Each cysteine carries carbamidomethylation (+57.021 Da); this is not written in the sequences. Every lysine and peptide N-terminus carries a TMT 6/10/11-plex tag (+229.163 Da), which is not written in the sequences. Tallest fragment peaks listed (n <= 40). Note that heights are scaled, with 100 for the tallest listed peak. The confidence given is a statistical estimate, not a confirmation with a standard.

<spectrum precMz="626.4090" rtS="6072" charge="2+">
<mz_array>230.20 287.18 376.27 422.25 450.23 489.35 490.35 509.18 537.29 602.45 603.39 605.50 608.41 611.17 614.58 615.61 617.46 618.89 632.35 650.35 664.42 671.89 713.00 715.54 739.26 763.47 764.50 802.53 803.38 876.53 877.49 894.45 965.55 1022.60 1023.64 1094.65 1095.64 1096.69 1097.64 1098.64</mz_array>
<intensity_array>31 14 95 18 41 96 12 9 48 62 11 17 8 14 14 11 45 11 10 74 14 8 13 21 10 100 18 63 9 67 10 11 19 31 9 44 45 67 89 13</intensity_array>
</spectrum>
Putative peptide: GYSLIIK
Confidence in the match: near certain
Next best: -
Molecular formula: C54[13C]8H104N10[15N]2O14
Calculated mass: 1250.8004 Da
Precursor error: +2.4 ppm
Taxon: Homo sapiens
Observed mass: 1250.803 Da
Residues whose order the peaks leave open: none
Peak assignments:
| m/z | ion |
|---|---|
| 376.27 | y1 |
| 489.35 | y2 |
| 602.45 | y3 |
| 715.54 | y4 |
| 802.53 | y5 |
| 965.55 | y6 |
| 287.18 | b1 |
| 450.23 | b2 |
| 537.29 | b3 |
| 650.35 | b4 |
| 763.47 | b5 |
| 876.53 | b6 |
| 632.35 | b4-H2O |
| 422.25 | a2 |
| 509.18 | a3 |
| 617.46 | precursor-H2O²⁺ |
| 490.35 | y2 isotope |
| 603.39 | y3 isotope |
| 764.50 | b5 isotope |
| 803.38 | y5 isotope |
| 877.49 | b6 isotope |

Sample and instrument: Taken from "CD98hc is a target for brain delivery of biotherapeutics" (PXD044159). Sampled organism(s): Homo sapiens. Proteolysis was carried out with trypsin. The mass spectrometer used was Orbitrap Fusion, with CID as the fragmentation method. Expect fragment mass errors of up to 0.5 m/z.